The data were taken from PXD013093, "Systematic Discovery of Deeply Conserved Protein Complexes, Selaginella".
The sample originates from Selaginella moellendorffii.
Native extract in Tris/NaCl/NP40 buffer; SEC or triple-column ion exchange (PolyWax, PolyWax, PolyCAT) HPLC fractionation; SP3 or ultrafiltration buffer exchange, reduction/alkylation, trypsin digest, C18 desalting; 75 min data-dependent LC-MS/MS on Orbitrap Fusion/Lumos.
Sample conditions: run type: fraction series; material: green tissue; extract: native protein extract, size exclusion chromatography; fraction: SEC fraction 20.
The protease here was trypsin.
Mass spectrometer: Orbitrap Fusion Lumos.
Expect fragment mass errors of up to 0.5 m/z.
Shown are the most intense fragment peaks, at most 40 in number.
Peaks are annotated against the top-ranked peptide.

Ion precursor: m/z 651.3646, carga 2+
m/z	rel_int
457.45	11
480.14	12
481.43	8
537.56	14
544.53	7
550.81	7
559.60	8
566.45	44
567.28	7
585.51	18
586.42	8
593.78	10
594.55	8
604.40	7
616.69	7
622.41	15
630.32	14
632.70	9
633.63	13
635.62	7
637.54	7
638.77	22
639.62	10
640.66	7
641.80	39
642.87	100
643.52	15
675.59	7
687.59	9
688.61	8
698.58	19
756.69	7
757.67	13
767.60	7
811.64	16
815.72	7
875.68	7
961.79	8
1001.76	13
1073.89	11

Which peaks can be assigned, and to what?
698.58 y6; 585.51 y5; 811.64 y7; 537.56 y9^2; 1001.76 b8; 480.14 y8^2; 457.45 y4; 1073.89 y9; 604.40 b5

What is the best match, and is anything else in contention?
DIDFLLQRPGK
Confidence in the match: 0.99

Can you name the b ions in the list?
b5 and b8.

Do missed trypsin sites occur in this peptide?
No site was missed.

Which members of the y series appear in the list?
y4, y5, y6, y7, y8 and y9.

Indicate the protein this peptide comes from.
NEDD8-activating enzyme E1 catalytic subunit (SELMODRAFT_174709, D8RVM4), residues 7 to 17; the same sequence is also encoded elsewhere (other genes: 1).